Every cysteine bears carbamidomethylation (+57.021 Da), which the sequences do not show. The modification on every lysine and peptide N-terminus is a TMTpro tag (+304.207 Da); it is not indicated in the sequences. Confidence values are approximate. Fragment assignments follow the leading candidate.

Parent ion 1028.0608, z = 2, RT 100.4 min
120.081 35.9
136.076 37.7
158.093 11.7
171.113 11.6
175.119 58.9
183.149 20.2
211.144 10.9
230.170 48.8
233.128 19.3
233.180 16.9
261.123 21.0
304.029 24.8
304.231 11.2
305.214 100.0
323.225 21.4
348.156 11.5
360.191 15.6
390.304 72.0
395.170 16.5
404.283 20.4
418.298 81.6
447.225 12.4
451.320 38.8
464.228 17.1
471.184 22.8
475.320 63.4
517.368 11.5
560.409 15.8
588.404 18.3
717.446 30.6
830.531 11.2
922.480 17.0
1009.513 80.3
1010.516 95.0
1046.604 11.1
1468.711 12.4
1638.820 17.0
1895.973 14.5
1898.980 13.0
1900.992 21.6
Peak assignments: 175.119 [y1+ +R], 464.228 [y4+ +ASM], 922.480 [y8+], 1009.513 [y9+ +S], 418.298 [b1+ +I], 475.320 [b2+ +G], 588.404 [b3+ +I], 717.446 [b4+ +E], 830.531 [b5+ +L], 1046.604 [b7+ +TD], 158.093 [y1-NH3+], 390.304 [a1+], 560.409 [a3+], 171.113 [internal GI], 233.128 [internal PY-CO], 261.123 [internal PY], 348.156 [internal SPY], 360.191 [internal PYV], 447.225 [internal SPYV], 136.076 [Y immonium], 305.214 [whole tag], 1010.516 [y9+ 13C]
Match: IGIELTDSPYVVASMR
Probability correct: 99%
Formula: C85[13C]7H152N20[15N]2O28S; Cleavages seen: 9 of 15; Neutral mass: 2054.107 Da; Order taken from the database: T6-D7, P9-V12, A13-M15

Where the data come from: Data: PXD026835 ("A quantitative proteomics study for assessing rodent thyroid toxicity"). Sample species: Rattus norvegicus. Sample conditions: strain: Wistar (RjHan:WI), male; material: liver; fraction: 2. Proteins were cut into peptides with trypsin. Fragmentation was carried out by HCD, with Q Exactive HF as the instrument.